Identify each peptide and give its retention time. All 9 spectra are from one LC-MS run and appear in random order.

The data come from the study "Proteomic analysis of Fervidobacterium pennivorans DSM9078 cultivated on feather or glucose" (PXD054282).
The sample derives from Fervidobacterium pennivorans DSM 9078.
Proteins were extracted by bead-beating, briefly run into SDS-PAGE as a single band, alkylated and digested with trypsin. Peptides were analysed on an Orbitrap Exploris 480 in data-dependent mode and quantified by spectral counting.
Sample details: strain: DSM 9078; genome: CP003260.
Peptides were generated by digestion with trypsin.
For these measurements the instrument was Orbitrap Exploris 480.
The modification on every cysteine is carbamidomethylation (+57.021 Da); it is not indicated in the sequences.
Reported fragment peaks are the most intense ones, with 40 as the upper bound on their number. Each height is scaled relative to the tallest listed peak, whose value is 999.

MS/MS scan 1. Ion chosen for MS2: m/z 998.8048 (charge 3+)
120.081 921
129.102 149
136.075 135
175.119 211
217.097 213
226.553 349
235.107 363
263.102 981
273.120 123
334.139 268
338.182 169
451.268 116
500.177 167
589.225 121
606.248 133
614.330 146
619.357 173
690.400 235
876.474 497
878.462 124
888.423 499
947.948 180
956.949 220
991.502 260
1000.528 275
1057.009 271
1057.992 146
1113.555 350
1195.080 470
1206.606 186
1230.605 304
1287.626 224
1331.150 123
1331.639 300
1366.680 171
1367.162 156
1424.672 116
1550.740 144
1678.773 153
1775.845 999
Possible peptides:
1) FDASNAYLSIHPGAGGTESQDWASMLLR, 99%
Annotation: imm F = 120.081, imm Y = 136.075, y1 = 175.119, a2 = 235.107, b2 = 263.102, int ASN = 273.120, b3 = 334.139, int SIH = 338.182, int LSIH = 451.268, b6-NH3 = 589.225, b6 = 606.248, y5 = 619.357, y6 = 690.400, y7 = 876.474, y17^2 = 888.423, y18-H2O^2 = 947.948, y18^2 = 956.949, y8 = 991.502, y20^2 = 1057.009, y21^2 = 1113.555, y22^2 = 1195.080, y10 = 1206.606, y23^2 = 1230.605, y24^2 = 1287.626, y25^2 = 1331.150, y26^2 = 1366.680, y14 = 1550.740, y16 = 1678.773, y17 = 1775.845
RT: 96.0 min

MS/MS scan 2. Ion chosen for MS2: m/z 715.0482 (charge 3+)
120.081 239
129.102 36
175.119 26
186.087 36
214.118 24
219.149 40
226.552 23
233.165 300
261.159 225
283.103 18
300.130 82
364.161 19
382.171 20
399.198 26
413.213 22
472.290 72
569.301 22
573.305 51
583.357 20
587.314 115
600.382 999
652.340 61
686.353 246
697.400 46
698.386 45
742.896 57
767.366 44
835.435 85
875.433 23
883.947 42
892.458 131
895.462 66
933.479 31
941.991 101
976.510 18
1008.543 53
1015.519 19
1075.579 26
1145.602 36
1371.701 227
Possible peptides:
1) LFVNGQIPEHLKDVNYTR, 99%
Annotation: imm F = 120.081, y1 = 175.119, int GQ = 186.087, int VN = 214.118, a2 = 233.165, b2 = 261.159, int NGQ = 300.130, int PEH = 364.161, int VNGQ = 399.198, int NGQI = 413.213, y9^2 = 573.305, y5 = 652.340, y11^2 = 686.353, y12^2 = 742.896, y6 = 767.366, y14^2 = 835.435, y15-NH3^2 = 883.947, y15^2 = 892.458, y7 = 895.462, y16-NH3^2 = 933.479, y16^2 = 941.991, y8 = 1008.543, y17^2 = 1015.519, y9 = 1145.602, y11 = 1371.701
RT: 57.3 min

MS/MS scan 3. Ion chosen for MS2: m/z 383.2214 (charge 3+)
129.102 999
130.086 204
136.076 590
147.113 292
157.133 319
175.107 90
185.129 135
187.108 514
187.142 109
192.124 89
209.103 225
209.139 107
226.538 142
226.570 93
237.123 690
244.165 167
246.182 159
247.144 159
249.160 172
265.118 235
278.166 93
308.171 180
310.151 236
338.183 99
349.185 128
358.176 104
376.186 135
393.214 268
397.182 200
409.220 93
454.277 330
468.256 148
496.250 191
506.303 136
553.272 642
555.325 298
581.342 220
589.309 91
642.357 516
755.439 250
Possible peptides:
1) KTYLSTAHVK, 99%
Annotation: y1-H2O = 129.102, y1-NH3 = 130.086, imm Y = 136.076, y1 = 147.113, y3^2 = 192.124, y2 = 246.182, y5^2 = 278.166, int AHV = 308.171, int TAH = 310.151, b3-NH3 = 376.186, b3 = 393.214, int STAH = 397.182, int TAHV = 409.220, y4 = 454.277, y5 = 555.325, y6 = 642.357, y7 = 755.439
RT: 17.1 min

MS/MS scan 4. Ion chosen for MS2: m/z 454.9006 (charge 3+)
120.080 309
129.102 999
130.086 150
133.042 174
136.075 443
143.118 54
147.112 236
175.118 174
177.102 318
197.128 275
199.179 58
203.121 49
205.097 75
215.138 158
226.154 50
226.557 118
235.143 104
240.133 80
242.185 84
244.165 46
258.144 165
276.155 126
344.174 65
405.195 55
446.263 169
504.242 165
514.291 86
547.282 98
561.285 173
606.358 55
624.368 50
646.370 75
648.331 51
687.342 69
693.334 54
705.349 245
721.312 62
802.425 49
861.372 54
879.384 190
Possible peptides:
1) ELLKGTCDGIEK, 99%
Annotation: y1-H2O = 129.102, y1-NH3 = 130.086, imm C(cam) = 133.042, y1 = 147.112, a2 = 215.138, y2-H2O = 258.144, y2 = 276.155, y4 = 446.263, y9^2 = 504.242, y5 = 561.285, b6-H2O = 624.368, y6 = 721.312, y8-H2O = 861.372, y8 = 879.384
RT: 29.9 min

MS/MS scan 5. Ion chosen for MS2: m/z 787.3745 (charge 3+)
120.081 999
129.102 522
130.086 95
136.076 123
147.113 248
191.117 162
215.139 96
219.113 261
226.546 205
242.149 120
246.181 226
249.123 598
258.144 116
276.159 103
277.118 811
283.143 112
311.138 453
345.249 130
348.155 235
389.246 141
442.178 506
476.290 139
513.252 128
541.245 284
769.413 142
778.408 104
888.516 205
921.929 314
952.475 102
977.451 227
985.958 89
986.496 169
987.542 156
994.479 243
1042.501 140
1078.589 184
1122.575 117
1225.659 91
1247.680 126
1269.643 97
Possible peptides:
1) FEIQSNDEQFKSEFQNIEK, 99%
Annotation: imm F = 120.081, y1-H2O = 129.102, y1-NH3 = 130.086, y1 = 147.113, int IQ = 242.149, a2 = 249.123, y2-H2O = 258.144, y2 = 276.159, b2 = 277.118, y6 = 778.408, y15^2 = 921.929, y8-NH3 = 977.451, y16^2 = 985.958, y8 = 994.479, y17^2 = 1042.501, y9 = 1122.575, y10 = 1269.643
RT: 67.9 min

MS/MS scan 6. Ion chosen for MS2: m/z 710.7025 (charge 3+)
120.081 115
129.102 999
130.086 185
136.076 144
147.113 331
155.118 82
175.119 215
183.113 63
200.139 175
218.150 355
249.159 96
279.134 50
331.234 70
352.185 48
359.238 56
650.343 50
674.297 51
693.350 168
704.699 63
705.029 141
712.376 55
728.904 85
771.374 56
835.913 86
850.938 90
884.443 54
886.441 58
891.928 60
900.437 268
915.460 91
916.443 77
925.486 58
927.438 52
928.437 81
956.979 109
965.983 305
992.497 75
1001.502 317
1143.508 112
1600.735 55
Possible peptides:
1) KATEEDLEIIRENEEIAK, 99%
Annotation: y1-H2O = 129.102, y1-NH3 = 130.086, y1 = 147.113, b2-NH3 = 183.113, b2 = 200.139, y2 = 218.150, y3 = 331.234, y6^2 = 352.185, b6 = 674.297, p-H2O^3 = 704.699, p-NH3^3 = 705.029, y12^2 = 728.904, b14^2 = 835.913, y14^2 = 850.938, b15-NH3^2 = 891.928, b15^2 = 900.437, y15^2 = 915.460, b16^2 = 956.979, y16^2 = 965.983, b17^2 = 992.497, y17^2 = 1001.502
RT: 48.5 min

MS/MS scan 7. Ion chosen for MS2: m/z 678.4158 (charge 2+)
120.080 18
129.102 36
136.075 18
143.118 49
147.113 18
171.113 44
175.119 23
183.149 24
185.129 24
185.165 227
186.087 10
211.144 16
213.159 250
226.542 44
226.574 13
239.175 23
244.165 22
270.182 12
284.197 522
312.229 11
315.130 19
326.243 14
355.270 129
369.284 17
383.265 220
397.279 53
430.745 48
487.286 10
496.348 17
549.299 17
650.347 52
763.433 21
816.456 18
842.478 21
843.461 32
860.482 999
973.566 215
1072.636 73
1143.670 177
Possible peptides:
1) VIAVIPITSTVSR, 99%
Annotation: int AV-CO = 143.118, int AV = 171.113, y1 = 175.119, int IP-CO = 183.149, int IA = 185.129, a2 = 185.165, int IP = 211.144, b2 = 213.159, b3 = 284.197, a4 = 355.270, b4 = 383.265, int IAVI = 397.279, y8^2 = 430.745, y9^2 = 487.286, b5 = 496.348, y5 = 549.299, y6 = 650.347, y7 = 763.433, y8-H2O = 842.478, y8-NH3 = 843.461, y8 = 860.482, y9 = 973.566, y10 = 1072.636, y11 = 1143.670
RT: 71.6 min

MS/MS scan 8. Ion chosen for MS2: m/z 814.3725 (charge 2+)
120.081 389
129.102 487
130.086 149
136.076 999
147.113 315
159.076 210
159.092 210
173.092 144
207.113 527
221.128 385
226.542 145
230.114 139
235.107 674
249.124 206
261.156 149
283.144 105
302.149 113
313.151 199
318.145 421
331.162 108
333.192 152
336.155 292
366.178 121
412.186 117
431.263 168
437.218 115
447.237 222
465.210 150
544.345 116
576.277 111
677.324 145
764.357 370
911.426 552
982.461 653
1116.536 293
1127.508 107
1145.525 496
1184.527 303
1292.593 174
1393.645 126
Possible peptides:
1) YATFYAFSTENWK, 99%
Annotation: imm F = 120.081, y1-H2O = 129.102, y1-NH3 = 130.086, imm Y = 136.076, y1 = 147.113, imm W = 159.092, int AT = 173.092, a2 = 207.113, int TF-CO = 221.128, b2 = 235.107, int TF = 249.124, b3-H2O = 318.145, y2 = 333.192, b3 = 336.155, int TFY = 412.186, y3 = 447.237, b4-H2O = 465.210, y4 = 576.277, y5 = 677.324, y6 = 764.357, y7 = 911.426, y8 = 982.461, y9-H2O = 1127.508, y9 = 1145.525, y10 = 1292.593, y11 = 1393.645
RT: 81.9 min

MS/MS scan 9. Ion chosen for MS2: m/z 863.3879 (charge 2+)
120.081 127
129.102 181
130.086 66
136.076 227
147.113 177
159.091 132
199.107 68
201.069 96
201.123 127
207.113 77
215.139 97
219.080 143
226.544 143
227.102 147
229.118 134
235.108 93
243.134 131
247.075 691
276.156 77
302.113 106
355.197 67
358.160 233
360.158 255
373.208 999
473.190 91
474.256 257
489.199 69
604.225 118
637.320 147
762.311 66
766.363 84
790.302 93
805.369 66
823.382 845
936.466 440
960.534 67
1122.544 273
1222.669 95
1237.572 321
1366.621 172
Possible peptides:
1) MDLEDWIGEYTPEK, 99%
Annotation: y1-H2O = 129.102, y1-NH3 = 130.086, imm Y = 136.076, y1 = 147.113, imm W = 159.091, int TP = 199.107, int DL-CO = 201.123, int LE-CO = 215.139, a2 = 219.080, int PE = 227.102, int DL = 229.118, int LE = 243.134, b2 = 247.075, y2 = 276.156, int DW = 302.113, y3-H2O = 355.197, int DLE = 358.160, b3 = 360.158, y3 = 373.208, int DLED = 473.190, y4 = 474.256, b4 = 489.199, b5 = 604.225, y5 = 637.320, a6 = 762.311, y6 = 766.363, b6 = 790.302, y7-H2O = 805.369, y7 = 823.382, y8 = 936.466, y9 = 1122.544, y10 = 1237.572, y11 = 1366.621
RT: 97.9 min